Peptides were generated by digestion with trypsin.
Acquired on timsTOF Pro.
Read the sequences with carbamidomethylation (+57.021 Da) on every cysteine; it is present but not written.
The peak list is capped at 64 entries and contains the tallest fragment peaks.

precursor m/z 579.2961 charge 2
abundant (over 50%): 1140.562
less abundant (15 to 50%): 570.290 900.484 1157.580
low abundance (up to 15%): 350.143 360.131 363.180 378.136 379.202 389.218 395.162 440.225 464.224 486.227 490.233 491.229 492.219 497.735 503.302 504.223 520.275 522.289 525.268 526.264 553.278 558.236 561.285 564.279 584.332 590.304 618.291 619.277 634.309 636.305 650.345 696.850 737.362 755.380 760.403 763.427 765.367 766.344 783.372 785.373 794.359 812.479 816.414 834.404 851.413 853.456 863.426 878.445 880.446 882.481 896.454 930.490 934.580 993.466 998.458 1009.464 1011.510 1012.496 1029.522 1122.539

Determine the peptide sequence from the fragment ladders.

The neutral mass is 1156.578 Da for the 2+ precursor at m/z 579.2961.

y ions in order from the C-terminus, measured from water plus a proton (19.018):
y(n) 522.289: +503.271 = a gap, not read here
y(n) 650.345: +128.056 = Q
y(n) 763.427: +113.082 = L/I
y(n) 900.484: +137.057 = H
y(n) 1029.522: +129.038 = E
Step from the last y ion to MH+: 128.06 = Q

b series, N-terminal residue first, counted from a proton (1.007):
b(n) 395.162: +394.155 = a gap, not read here
b(n) 636.305: +241.143 = maybe L/I + Q; order not shown
b(n) 783.372: +147.067 = F
b(n) 896.454: +113.082 = L/I
Taking water and the last b ion from MH+ leaves 243.12 = maybe D + K, or G + W, or R + S; order not shown

Partial sequence: QEHLQFL<gap 243.12>. Each L may be isoleucine.

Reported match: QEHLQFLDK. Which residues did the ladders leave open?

243.12 = DK (calculated 243.122)
Total: 1156.588 Da calculated, 1156.578 Da from the precursor.

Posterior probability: 99%
Fragment assignments:
1157.58,precursor
900.48,y7
570.29,precursor-H2O²⁺
766.34,b6-NH3
763.43,y6
619.28,b5-NH3
896.45,b7
650.35,y5
378.14,b3-NH3
878.45,b7-H2O
522.29,y4
636.31,b5
993.47,b8-H2O
1012.50,y8-NH3
765.37,b6-H2O
618.29,b5-H2O
783.37,b6
882.48,y7-H2O
1029.52,y8
755.38,a6
379.20,internal HLQ
395.16,b3
490.23,b4-H2O
1011.51,y8-H2O
497.74,b8-NH3²⁺